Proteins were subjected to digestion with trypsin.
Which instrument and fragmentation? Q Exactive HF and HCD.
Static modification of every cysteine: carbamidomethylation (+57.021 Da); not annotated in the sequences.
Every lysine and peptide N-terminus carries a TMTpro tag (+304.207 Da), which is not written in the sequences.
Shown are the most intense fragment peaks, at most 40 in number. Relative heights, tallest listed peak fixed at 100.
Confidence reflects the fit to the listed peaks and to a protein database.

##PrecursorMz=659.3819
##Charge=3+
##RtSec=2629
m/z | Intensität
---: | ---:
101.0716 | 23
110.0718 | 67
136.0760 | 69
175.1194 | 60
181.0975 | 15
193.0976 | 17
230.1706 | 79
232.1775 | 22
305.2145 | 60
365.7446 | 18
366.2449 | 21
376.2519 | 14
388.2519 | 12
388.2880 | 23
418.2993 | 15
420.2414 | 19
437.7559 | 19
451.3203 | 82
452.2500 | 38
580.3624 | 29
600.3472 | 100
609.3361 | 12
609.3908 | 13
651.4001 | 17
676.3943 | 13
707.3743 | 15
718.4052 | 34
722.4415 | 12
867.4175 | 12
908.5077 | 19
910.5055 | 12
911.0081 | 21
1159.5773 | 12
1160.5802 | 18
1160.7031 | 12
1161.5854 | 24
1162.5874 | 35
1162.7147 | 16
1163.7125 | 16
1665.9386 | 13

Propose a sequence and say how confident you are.
DSKEWAAEK
How sure: 99%

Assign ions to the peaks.
* 451.32 = y1
* 580.36 = y2
* 651.40 = y3
* 722.44 = y4
* 420.24 = b1
* 305.21 = intact tag